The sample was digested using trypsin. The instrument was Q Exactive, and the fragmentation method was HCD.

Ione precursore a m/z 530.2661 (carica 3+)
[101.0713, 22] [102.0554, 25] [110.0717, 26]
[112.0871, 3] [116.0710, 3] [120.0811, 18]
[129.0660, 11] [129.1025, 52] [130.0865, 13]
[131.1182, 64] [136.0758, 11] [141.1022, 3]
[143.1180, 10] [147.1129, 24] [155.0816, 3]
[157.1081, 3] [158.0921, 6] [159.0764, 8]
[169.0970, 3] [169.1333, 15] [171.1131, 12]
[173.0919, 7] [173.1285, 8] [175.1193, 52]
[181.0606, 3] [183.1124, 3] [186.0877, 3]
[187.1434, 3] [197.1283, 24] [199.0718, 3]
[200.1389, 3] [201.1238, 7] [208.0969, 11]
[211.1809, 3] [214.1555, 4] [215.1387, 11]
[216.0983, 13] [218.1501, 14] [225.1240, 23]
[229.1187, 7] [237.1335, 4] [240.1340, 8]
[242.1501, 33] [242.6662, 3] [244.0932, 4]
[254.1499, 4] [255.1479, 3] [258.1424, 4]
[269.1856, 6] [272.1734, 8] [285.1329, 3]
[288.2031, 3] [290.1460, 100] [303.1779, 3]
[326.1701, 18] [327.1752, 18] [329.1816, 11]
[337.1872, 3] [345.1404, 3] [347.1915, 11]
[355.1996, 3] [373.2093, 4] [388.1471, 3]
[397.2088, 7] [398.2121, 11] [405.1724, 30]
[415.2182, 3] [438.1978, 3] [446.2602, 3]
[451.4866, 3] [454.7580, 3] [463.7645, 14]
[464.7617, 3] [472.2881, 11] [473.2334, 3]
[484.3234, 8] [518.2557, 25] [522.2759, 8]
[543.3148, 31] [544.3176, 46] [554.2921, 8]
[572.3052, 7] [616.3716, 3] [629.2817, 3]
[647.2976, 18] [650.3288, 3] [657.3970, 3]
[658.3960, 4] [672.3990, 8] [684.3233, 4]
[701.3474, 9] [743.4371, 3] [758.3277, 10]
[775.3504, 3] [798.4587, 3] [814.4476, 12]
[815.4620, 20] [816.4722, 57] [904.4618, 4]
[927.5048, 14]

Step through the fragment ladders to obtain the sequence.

The precursor m/z of 530.2661 at charge 3+ translates to a neutral mass of 1587.776 Da.

y series, C-terminal residue first, counted from water plus a proton (19.018):
y1 175.1193: +156.1015 = R
y2 290.1460: +115.0267 = D
y3 405.1724: +115.0264 = maybe D
y4 518.2557: +113.0833 = L/I
y5 647.2976: +129.0419 = E
y6 775.3504: +128.0528 = Q
Delta (MH+ - last y): 813.43 = an open gap

b series | from N-terminus | start H+ (1.007):
b2 216.0983: +215.0910 = possibly N + T, or Q + S (order not shown)
b3 345.1404: +129.0421 = E
b4 473.2334: +128.0930 = K
b5 572.3052: +99.0718 = V
b6 701.3474: +129.0422 = E

Across the two ladders, b 701.3474 to the complement of y 775.3504: 113.09 = L/I

Combined: [gap 215.0910]EKVELQEL[gap 115.0264]DR. These steps give only the mass of each gap. Mass does not tell L from I, so L stands for either.

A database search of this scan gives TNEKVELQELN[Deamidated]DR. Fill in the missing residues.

TN weighs 215.091, for the gap of 215.0910.
N[Deamidated] weighs 115.027, for the gap of 115.0264.
Its calculated mass is 1587.774 Da, and the precursor gives 1587.776.

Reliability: 0.99
Peak identities: y2+ = 290.1460; y1+ = 175.1193; y3+ = 405.1724; y4+ = 518.2557; E immonium = 102.0554; Q immonium = 101.0713; y5+ = 647.2976; b2+ = 216.0983; y6-NH3+ = 758.3277; b6+ = 701.3474; b5-H2O+ = 554.2921; b5+ = 572.3052; y1-NH3+ = 158.0921; b6-NH3+ = 684.3233; b4+ = 473.2334; b3+ = 345.1404; y6+ = 775.3504; R-NH3 immonium = 112.0871; y3-NH3+ = 388.1471; b11++ = 650.3288; b2-NH3+ = 199.0718; y1-H2O+ = 157.1081; y5-H2O+ = 629.2817